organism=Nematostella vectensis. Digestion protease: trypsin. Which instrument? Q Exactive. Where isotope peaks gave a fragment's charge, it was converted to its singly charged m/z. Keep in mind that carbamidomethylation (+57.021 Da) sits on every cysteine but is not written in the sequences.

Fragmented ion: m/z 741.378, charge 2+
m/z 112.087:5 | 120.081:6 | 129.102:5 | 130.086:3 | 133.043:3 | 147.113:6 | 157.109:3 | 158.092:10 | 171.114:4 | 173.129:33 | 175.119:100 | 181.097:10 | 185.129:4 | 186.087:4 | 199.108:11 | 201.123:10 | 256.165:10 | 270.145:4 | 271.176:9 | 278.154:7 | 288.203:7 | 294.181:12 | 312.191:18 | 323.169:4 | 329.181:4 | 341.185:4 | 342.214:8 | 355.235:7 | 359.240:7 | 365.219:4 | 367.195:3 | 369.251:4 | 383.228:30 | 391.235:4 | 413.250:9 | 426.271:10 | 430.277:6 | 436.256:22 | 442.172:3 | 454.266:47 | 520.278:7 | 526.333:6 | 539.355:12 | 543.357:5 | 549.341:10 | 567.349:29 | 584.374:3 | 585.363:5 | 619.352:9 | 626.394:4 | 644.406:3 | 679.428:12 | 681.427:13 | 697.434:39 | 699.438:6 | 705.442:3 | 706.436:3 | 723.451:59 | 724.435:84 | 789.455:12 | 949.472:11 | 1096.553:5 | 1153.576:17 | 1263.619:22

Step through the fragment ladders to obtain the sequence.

Precursor (2+) at m/z 741.378: neutral mass 1480.741 Da.

y ladder as read from the C-terminus, with water plus a proton (19.018) as the base:
y1 147.113: +128.095 = K
y2 278.154: +131.041 = M
y3 391.235: +113.081 = L/I
y4 520.278: +129.043 = E
y5 619.352: +99.074 = V
y7 789.455: +170.103 = a gap that could be A + V, or G + L/I
y8 949.472: +160.017 = C(+57.02)
y9 1096.553: +147.081 = F
y10 1153.576: +57.023 = G
Spacing between the final y ion and MH+: 328.17 = a gap, not read here

With a proton (1.007) as the starting point, the b ladder from the N-terminus reads:
b2 201.123: +200.116 = a gap that could be L/I + S, or T + V
b3 329.181: +128.058 = Q

Combined: [gap 200.116]QGFC[gap 170.103]VELMK. These steps give only the mass of each gap. Mass does not tell L from I, so L stands for either.

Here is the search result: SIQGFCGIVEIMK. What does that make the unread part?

The gap of 200.116 is SI, calculated 200.116.
The gap of 170.103 is GI, calculated 170.106.
The peptide's calculated mass is 1480.742 Da.

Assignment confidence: secure, 99%
Annotated peaks:
y1 147.113
y2 278.154
y3 391.235
y4 520.278
y5 619.352
y7 789.455
y8 949.472
y9 1096.553
y10 1153.576
b2 201.123
b3 329.181
y1-H2O 129.102
y1-NH3 130.086
y11-H2O 1263.619
a2 173.129
immonium F 120.081
immonium C(cam) 133.043